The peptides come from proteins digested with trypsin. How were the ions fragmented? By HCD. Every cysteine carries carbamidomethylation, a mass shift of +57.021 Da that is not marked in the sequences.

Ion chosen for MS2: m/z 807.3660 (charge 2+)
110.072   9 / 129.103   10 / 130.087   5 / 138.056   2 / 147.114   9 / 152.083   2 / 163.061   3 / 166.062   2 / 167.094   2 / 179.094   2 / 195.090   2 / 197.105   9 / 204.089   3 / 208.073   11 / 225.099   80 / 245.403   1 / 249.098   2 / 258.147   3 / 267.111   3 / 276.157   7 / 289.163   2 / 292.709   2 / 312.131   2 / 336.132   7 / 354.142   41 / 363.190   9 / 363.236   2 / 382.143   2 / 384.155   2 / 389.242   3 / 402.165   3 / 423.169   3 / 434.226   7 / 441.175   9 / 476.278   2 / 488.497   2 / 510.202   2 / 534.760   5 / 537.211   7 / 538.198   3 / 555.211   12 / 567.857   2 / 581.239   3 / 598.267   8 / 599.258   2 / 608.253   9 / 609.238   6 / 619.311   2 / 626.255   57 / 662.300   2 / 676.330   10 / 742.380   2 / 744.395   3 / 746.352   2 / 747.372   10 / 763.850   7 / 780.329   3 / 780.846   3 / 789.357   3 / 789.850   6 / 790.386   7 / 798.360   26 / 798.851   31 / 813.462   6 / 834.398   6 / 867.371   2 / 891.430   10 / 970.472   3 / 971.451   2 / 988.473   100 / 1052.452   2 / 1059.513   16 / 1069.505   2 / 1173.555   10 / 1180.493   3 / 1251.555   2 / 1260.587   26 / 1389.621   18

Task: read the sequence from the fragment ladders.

The precursor appears at m/z 807.3660 with charge 2+; its neutral mass is 1612.717 Da.

y series | from C-terminus | start H2O + H+ (19.018):
y1 147.114: +128.096 = K
y2 276.157: +129.043 = E
y3 363.190: +87.033 = S
y4 434.226: +71.036 = A
y6 619.311: +185.085 = a gap that may be A + N, or G + Q (this step gives no order)
y7 676.330: +57.019 = G
y8 747.372: +71.042 = A
y9 834.398: +87.026 = S
y10 891.430: +57.032 = G
y11 988.473: +97.043 = P
y12 1059.513: +71.040 = A
y13 1173.555: +114.042 = N
y14 1260.587: +87.032 = S
y15 1389.621: +129.034 = E
From the end of the y ladder to the whole peptide (MH+): 224.10 = a gap that may be H + S (this step gives no order)

Stepping through the b ions from the N-terminus, beginning from a proton (1.007):
b2 225.099: +224.092 = a gap that may be H + S (this step gives no order)
b3 354.142: +129.043 = E
b4 441.175: +87.033 = S
b5 555.211: +114.036 = N
b6 626.255: +71.044 = A
b8 780.329: +154.074 = a gap that may be G + P (this step gives no order)
b9 867.371: +87.042 = S
b? 1052.452: +185.081 = a gap that may be A + N, or G + Q (this step gives no order)
b? 1180.493: +128.041 = Q

Across the two ladders, b 1052.452 to the complement of y 619.311: 57.03 = G

The steps fix (224.092 Da)ESNAPGSAGGQASEK, where a mass stands for residues that they leave open.

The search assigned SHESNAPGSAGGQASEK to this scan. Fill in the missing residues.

The gap of 224.092 is SH, calculated 224.091.
Whole peptide: calculated 1612.708 Da, measured 1612.717.

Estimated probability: 99%
Fragment annotation: y1 +K (147.11) | y2 +E (276.16) | y3 +S (363.19) | y4 +A (434.23) | y6 +GQ (619.31) | y7 +G (676.33) | y8 +A (747.37) | y9 +S (834.40) | y10 +G (891.43) | y11 +P (988.47) | y12 +A (1059.51) | y13 +N (1173.56) | y14 +S (1260.59) | y15 +E (1389.62) | y16++ +H (763.85) | b2 +SH (225.10) | b3 +E (354.14) | b4 +S (441.18) | b5 +N (555.21) | b6 +A (626.26) | b8 +PG (780.33) | b9 +S (867.37) | b12 +AGG (1052.45) | b13 +Q (1180.49) | b14 +A (1251.56) | y1-H2O (129.10) | y1-NH3 (130.09) | y2-H2O (258.15) | y11-H2O (970.47) | y11-NH3 (971.45) | b3-H2O (336.13) | b4-H2O (423.17) | b5-H2O (537.21) | b5-NH3 (538.20) | b6-H2O (608.25) | b6-NH3 (609.24) | a2 (197.11) | precursor-H2O++ (798.36) | precursor-NH3++ (798.85) | internal-HE-H2O (249.10) | internal-HE (267.11) | internal-ESNA (402.17) | immonium H (110.07)